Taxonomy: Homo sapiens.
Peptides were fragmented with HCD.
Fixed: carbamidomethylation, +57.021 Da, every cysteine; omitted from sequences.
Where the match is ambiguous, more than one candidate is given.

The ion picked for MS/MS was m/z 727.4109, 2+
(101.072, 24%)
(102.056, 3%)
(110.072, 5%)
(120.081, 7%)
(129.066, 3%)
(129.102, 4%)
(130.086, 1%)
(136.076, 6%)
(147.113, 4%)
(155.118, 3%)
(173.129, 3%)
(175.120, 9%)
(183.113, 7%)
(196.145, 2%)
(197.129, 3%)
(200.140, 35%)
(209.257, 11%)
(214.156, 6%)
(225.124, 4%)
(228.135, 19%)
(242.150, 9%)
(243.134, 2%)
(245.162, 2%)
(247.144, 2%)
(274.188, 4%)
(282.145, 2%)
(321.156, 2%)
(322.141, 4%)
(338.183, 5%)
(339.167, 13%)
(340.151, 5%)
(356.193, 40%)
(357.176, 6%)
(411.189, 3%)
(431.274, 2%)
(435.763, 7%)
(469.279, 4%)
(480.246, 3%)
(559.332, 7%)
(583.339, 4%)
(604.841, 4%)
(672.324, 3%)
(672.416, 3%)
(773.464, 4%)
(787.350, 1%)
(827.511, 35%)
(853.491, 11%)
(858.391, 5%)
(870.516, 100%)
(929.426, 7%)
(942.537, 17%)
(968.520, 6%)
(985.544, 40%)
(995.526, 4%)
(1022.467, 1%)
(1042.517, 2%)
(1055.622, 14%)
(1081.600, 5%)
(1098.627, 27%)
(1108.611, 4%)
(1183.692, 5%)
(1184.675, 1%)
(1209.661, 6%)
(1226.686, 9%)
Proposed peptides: {"NLQIDPTIQ[+0.9840]RVR": "50%", "NLQIDPTIQR[+0.9840]VR": "45%"}
The peaks do not settle the modification site.
Fragment matches for the leading candidate: 101.072 immonium Q; 175.120 y1; 200.140 a2; 214.156 LQ-CO internal; 228.135 b2; 242.150 LQ internal; 243.134 IQ[+0.9840] internal; 274.188 y2; 338.183 b3-H2O; 339.167 b3-NH3; 356.193 b3; 357.176 QID internal; 435.763 y7++; 469.279 b4; 559.332 y4; 604.841 y10-H2O++; 672.416 y5; 773.464 y6; 853.491 y7-NH3; 870.516 y7; 968.520 y8-NH3; 985.544 y8; 1081.600 y9-NH3; 1098.627 y9; 1209.661 y10-NH3; 1226.686 y10